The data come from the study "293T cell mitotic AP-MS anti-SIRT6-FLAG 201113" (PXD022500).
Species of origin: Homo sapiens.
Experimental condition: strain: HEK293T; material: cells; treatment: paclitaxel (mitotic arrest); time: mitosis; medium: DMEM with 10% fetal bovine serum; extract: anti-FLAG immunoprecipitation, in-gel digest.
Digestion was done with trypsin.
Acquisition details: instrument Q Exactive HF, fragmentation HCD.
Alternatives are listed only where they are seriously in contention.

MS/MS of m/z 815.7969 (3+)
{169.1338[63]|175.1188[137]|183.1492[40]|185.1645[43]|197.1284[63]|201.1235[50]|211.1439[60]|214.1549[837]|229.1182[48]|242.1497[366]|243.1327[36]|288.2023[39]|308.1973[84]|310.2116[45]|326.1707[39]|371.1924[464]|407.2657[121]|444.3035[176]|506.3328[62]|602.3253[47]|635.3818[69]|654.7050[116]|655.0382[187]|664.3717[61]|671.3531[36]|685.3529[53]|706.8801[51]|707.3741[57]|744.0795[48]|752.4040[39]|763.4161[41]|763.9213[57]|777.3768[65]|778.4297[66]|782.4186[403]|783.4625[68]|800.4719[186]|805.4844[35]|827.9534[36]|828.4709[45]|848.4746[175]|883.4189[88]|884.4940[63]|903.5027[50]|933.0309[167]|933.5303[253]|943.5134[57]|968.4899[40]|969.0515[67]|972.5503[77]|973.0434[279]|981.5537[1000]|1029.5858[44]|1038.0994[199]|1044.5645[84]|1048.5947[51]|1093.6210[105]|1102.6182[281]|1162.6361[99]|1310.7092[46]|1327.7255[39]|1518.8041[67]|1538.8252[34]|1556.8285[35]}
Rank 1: [+57.0215]-ALELPPLVVEGIELDQLDLRR - moderate, 65%; none of these - very low, 35%
Marked peaks: y(1) = 175.1188, internal LP-CO = 183.1492, internal VE-CO = 201.1235, internal LP = 211.1439, a(2) = 214.1549, internal VE = 229.1182, b(2) = 242.1497, internal LE = 243.1327, internal LPP = 308.1973, internal PLV = 310.2116, b(3) = 371.1924, internal PPLV = 407.2657, y(3) = 444.3035, internal PPLVV = 506.3328, y(11)^2 = 664.3717, y(13)^2 = 778.4297, y(6) = 800.4719, y(14)^2 = 827.9534, y(15)^2 = 884.4940, y(16)^2 = 933.0309, y(16)^2 M+1 = 933.5303, y(17)-H2O^2 = 972.5503, y(17)-NH3^2 = 973.0434, y(17)^2 = 981.5537, y(18)-NH3^2 = 1029.5858, y(18)^2 = 1038.0994, y(19)-H2O^2 = 1093.6210, y(19)^2 = 1102.6182, y(11)-NH3 = 1310.7092, y(11) = 1327.7255, y(13)-NH3 = 1538.8252